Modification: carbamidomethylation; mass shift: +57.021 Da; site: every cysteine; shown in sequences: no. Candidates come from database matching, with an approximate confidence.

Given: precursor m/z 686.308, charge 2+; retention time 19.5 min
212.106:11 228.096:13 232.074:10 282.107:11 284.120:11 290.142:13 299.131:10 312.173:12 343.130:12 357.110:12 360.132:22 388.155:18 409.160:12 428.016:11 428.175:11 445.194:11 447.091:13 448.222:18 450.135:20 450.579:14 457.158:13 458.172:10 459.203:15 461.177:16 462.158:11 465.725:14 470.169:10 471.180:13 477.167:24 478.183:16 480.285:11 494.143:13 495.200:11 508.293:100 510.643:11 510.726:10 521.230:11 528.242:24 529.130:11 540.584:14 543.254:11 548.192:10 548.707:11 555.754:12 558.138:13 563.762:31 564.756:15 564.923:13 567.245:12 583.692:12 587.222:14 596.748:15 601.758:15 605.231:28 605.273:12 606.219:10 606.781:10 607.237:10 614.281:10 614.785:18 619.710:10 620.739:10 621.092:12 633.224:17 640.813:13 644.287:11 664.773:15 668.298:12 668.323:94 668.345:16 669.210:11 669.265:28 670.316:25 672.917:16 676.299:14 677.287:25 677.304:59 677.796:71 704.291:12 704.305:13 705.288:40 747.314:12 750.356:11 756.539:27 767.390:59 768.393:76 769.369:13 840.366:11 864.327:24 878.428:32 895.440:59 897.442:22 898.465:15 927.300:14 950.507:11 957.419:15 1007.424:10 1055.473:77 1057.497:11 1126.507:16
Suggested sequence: SGTACQVCPVHR - 99%
PTMs: only the fixed ones | Molecular formula: C54H90N20O18S2 | Calculated mass: 1370.6183 Da | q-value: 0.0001 | Neutral mass: 1370.601 Da | Termini: one end was not made by the enzyme | Order taken from the database: S1-G2, P9-V10, H11-R12
Identified fragments: 508.293 y4, 668.323 y5, 1055.473 y8, 677.796 p-NH3++, 677.304 p-H2O++, 767.390 y6, 895.440 y7, 878.428 y7-NH3, 563.762 y9++, 605.231 b6, 528.242 y8++, 864.327 b8, 477.167 b5, 360.132 int(ACQ), 448.222 y7++, 461.177 int(TACQ), 1126.507 y9, 587.222 b6-H2O, 676.299 a7, 228.096 b3-H2O, 704.305 b7, 605.273 y10-H2O++, 312.173 y2, 750.356 y6-NH3, 614.281 y10++, 548.192 int(CQVC), 299.131 b4-H2O

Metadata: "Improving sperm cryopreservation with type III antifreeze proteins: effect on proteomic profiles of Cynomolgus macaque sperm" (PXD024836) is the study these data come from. Sample details: organism: Macaca fascicularis; material: sperm. Digestion enzyme: trypsin. The spectra were recorded on timsTOF Pro.